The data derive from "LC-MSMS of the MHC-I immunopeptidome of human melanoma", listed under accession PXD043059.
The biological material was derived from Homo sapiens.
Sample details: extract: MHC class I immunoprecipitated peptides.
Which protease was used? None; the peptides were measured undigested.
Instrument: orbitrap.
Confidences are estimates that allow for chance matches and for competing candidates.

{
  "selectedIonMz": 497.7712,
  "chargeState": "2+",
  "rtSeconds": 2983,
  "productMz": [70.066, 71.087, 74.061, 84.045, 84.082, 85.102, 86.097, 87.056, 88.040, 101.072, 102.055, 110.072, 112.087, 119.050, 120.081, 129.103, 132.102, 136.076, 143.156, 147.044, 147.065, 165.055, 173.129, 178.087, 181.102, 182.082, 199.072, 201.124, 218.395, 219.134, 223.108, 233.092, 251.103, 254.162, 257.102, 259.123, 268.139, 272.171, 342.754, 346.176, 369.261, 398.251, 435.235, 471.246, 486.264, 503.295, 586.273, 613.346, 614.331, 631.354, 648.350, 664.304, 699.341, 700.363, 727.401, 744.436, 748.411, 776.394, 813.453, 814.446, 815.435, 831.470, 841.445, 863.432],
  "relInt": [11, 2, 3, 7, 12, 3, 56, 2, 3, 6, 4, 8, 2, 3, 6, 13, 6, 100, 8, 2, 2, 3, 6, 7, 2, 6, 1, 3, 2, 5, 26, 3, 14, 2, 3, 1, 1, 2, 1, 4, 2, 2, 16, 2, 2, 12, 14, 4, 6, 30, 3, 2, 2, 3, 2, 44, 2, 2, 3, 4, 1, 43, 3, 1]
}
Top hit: YSLQRQSL
Conf.: 99%
Error: +3.5 ppm; Intensity explained: 69%; Bonds covered: 7 of 7; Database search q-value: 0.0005; Protein: Cell division cycle-associated protein 4 (CDCA4, Q9BXL8); Protein positions: 30-37; Neutral mass: 993.528 Da; Order not fixed by the main ion series: none
Assigned peaks: y_1 132.102, y_2 219.134, y_4 503.295, y_5 631.354, y_6 744.436, y_7 831.470, b_2 251.103, b_5 648.350, b_7 863.432, y_2-H2O 201.124, y_4-NH3 486.264, y_5-H2O 613.346, y_5-NH3 614.331, y_7-H2O 813.453, y_7-NH3 814.446, b_2-H2O 233.092, b_3-H2O 346.176, a_2 223.108, internal LQR 398.251, immonium Q-NH3 84.045, immonium L/I 86.097, immonium Q 101.072, immonium R-NH3 112.087, immonium Y 136.076
Another precursor seems to contribute: RWQDIQNDPRY/3 at m/z 497.58, with y_1 182.082, y_3 435.235, b_3 471.246, b_4 586.273, y_5 664.304